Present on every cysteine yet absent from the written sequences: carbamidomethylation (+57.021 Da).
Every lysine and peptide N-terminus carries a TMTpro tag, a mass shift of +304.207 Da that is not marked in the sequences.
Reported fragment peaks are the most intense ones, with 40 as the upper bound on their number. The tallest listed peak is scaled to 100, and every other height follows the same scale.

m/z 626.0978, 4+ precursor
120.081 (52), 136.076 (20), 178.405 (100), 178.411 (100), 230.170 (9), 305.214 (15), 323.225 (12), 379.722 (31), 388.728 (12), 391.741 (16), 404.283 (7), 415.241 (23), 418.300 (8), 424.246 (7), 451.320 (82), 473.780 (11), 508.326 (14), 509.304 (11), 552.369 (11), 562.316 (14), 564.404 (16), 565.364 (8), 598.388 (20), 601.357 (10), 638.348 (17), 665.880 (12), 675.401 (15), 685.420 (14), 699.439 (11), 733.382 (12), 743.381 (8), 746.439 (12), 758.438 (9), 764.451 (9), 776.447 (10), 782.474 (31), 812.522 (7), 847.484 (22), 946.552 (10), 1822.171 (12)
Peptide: EAGITAVLTVDSEEPSFK
Reliability: secure, 99%
Close rivals: none in contention
Modified residues: only the fixed ones
Precursor mass error: +2.5 ppm
Source protein: Dual specificity protein phosphatase 12 (DUSP12, Q9UNI6)
Position in protein: 50-67
Taxon: Homo sapiens
Assignments:
* 451.320 = y1
* 120.081 = immonium F
* 782.474 = y4
* 847.484 = b6
* 598.388 = y2
* 391.741 = y4++
* 305.214 = tag ion
* 675.401 = b4
* 685.420 = y3
* 562.316 = b3
* 946.552 = b7
* 776.447 = b5
* 758.438 = b5-H2O

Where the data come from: Derived from Homo sapiens. The sample: strain: HCT116; material: cell lysate; extract: soluble fraction after 48-58 °C heat gradient; multiplexed treatments: water control, O-acetyl-ADP-ribose, ADP-ribose, nicotinamide, NAD, AMP (1 mM each). Digested with trypsin. Fragmentation: HCD; instrument: Orbitrap Fusion Lumos.